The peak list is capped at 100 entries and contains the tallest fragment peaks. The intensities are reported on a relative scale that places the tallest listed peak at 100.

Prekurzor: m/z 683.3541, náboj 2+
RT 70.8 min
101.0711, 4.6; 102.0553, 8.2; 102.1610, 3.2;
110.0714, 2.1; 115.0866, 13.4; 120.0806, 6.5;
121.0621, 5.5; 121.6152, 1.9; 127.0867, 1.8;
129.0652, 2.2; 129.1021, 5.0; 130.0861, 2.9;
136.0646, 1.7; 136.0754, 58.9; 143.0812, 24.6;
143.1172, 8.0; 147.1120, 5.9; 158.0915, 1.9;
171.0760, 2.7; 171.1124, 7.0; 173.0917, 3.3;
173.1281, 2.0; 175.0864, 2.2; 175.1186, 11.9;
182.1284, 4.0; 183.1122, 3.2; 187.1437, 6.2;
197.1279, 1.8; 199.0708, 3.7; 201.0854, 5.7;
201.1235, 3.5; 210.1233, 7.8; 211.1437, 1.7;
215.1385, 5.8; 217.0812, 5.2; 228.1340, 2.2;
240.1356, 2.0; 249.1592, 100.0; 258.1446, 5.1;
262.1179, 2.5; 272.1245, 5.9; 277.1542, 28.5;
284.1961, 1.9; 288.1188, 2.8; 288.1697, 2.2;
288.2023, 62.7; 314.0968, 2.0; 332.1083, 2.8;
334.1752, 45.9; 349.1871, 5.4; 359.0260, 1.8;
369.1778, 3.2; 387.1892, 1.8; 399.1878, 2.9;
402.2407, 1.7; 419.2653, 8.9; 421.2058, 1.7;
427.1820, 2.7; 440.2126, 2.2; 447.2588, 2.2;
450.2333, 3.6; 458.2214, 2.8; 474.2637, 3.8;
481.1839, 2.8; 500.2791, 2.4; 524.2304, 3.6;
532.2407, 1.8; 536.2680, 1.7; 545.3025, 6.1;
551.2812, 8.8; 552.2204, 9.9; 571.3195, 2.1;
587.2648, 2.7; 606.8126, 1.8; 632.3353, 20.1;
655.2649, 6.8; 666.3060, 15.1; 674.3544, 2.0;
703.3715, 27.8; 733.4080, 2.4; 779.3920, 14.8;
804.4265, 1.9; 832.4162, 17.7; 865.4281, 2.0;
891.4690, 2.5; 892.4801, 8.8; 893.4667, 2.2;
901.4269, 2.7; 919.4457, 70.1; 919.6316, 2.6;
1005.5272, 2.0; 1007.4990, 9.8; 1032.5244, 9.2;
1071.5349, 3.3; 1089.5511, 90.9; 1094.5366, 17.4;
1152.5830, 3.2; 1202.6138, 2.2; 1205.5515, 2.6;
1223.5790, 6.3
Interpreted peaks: y1 at 175.1186 | y2 at 288.2023 | y4 at 474.2637 | y5 at 545.3025 | y6 at 632.3353 | y7 at 703.3715 | y8 at 832.4162 | y9 at 919.4457 | y10 at 1032.5244 | y11 at 1089.5511 | b2 at 277.1542 | b3 at 334.1752 | b4 at 447.2588 | y1-NH3 at 158.0915 | y9-H2O at 901.4269 | y11-H2O at 1071.5349 | y11-H2O²⁺ at 536.2680 | a2 at 249.1592 | a4 at 419.2653 | internal AA-CO at 115.0866 | internal AA at 143.0812 | internal IG-CO at 143.1172 | internal IG at 171.1124 | internal EA-CO at 173.0917 | internal LS-CO at 173.1281 | internal LS-H2O at 183.1122 | internal SE-H2O at 199.0708 | internal EA at 201.0854 | internal LS at 201.1235 | internal SE at 217.0812 | internal GLS-H2O at 240.1356 | internal GLS at 258.1446 | internal IGL at 284.1961 | internal SEA at 288.1188 | internal GLSE at 387.1892 | E immonium at 102.0553 | Y immonium at 136.0754
Assignment: YIGLSEASAADIR, very strong
Modified residues: none
Formula: C59H96N16O21
Error: +0.0 ppm
Explained intensity: 72%
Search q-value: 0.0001
Precursor neutral mass: 1364.694 Da
Order not shown by the fragments: Y1-I2, A10-D11

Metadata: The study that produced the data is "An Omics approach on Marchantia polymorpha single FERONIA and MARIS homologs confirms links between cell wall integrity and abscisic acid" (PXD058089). Organism: Marchantia polymorpha. Experimental condition: run type: fraction series; material: thallus with rhizoids; pooled conditions: Tak-1, Tak-2, Mpfer-1, Mpmri-1; extract: strong cation exchange fractionation; fraction: SCX fraction 5. Proteins were proteolysed with trypsin. Instrument used: Q Exactive Plus. Fragmentation used: HCD.